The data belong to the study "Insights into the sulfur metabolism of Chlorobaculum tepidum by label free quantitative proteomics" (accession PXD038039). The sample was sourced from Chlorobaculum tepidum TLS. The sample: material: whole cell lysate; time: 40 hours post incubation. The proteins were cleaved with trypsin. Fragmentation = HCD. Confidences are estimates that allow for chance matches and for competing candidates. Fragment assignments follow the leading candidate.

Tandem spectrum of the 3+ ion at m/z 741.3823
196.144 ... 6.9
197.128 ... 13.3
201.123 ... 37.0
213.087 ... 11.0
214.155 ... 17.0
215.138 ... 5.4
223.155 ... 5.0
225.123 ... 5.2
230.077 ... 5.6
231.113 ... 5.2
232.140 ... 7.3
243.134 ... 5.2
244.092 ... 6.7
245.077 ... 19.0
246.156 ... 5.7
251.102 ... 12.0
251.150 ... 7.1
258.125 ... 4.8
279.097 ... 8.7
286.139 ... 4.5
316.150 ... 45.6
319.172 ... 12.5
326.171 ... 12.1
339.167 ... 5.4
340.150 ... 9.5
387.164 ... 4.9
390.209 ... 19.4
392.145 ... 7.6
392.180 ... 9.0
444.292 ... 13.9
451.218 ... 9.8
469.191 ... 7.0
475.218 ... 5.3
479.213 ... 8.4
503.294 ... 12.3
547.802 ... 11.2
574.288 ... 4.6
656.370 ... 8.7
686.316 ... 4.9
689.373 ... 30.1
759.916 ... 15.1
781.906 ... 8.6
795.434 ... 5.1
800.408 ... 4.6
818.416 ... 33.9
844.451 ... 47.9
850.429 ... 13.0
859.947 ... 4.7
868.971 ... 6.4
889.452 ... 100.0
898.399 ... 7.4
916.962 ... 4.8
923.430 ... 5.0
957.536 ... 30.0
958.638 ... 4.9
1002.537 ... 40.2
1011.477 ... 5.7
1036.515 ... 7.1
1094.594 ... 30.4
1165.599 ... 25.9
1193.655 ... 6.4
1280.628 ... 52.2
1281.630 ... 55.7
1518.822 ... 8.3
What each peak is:
232.14,y2
444.29,y4
656.37,y6
844.45,y8
957.54,y9
1094.59,y10
547.80,y10 2+
1193.66,y11
1518.82,y14
759.92,y14 2+
795.43,y15 2+
868.97,y16 2+
225.12,b2-NH3
339.17,b3-H2O
340.15,b3-NH3
469.19,b4-NH3
686.32,b6-H2O
898.40,b8-H2O
1011.48,b9-H2O
214.16,a2
286.14,internal STP
326.17,internal PDI
392.15,internal DEF
ID: QLDEFAPDIVHISTPDIVGR
ID confidence: 0.90
Close rivals: none
Mods: none
Calculated mass: 2221.1379 Da
Mass error: -5.8 ppm
Intensity explained: 29%
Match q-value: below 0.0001
Protein: Glycosyl transferase (CT1882, Q8KBA7)
Location: 78-97
Stretches of unproven order: Q1-E4, P7-I9, S13-T14, P15-D16, I17-V18, G19-R20
Likely co-fragmented peptide: TVDYIAEWIASGR [z=2] - b2 201.12, b3 316.15, y3 319.17, y4 390.21, b4 479.21, y5 503.29, y6 689.37, y7 818.42, y8 889.45, y9 1002.54, y10 1165.60, y11 1280.63